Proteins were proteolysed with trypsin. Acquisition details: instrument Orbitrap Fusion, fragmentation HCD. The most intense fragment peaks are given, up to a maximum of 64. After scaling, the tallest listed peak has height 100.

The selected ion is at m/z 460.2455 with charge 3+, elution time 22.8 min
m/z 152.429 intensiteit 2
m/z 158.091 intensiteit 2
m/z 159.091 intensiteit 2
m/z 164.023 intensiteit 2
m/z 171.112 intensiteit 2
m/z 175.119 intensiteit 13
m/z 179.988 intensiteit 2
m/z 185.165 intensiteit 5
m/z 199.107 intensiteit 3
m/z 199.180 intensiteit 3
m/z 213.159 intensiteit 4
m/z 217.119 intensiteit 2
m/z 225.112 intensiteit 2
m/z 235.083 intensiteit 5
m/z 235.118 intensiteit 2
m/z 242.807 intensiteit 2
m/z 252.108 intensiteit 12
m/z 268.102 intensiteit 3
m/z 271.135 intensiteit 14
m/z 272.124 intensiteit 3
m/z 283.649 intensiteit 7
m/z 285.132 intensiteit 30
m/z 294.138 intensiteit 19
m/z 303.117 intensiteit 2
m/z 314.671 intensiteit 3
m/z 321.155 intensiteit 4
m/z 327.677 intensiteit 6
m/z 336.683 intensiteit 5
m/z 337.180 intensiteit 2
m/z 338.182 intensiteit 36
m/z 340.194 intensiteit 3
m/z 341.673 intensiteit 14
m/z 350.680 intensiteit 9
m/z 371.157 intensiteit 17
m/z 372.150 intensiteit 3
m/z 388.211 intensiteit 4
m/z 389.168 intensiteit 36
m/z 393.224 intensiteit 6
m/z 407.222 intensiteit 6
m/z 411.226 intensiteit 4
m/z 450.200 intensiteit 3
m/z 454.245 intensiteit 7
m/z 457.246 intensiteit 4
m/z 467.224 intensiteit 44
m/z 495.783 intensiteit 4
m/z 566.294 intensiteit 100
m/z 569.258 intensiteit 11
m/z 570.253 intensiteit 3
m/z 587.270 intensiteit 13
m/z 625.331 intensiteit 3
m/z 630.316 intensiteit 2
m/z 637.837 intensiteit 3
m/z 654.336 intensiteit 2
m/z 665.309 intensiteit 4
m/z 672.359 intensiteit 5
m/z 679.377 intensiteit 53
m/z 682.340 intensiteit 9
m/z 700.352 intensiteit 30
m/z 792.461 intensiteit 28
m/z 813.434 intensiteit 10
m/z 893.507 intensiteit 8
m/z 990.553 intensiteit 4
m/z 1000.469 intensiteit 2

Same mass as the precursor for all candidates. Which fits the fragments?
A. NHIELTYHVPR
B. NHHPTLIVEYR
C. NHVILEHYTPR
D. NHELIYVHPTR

The answer is NHHPTLIVEYR, option B. How many b and y ions match? 2 for A, 19 for B, 3 for C and 2 for D.

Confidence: high
Fragment matches:
ion	m/z
y1-NH3	158.09
internal PT-CO	171.11
y1	175.12
internal IV-CO	185.17
internal PT	199.11
internal IV	213.16
y3-H2O^2	225.11
b2-NH3	235.08
internal HP	235.12
b2	252.11
y4^2	283.65
b5-H2O^2	285.13
b5^2	294.14
y2-NH3	321.16
y2	338.18
y5^2	340.19
b6-H2O^2	341.67
b6^2	350.68
b3-H2O	371.16
b3	389.17
b7^2	407.22
y3-NH3	450.20
parent-H2O^3	454.25
y3	467.22
y8^2	495.78
y4	566.29
b5-H2O	569.26
b5	587.27
a6	672.36
y5	679.38
b6-H2O	682.34
b6	700.35
y6	792.46
b7	813.43
y7	893.51
y8	990.55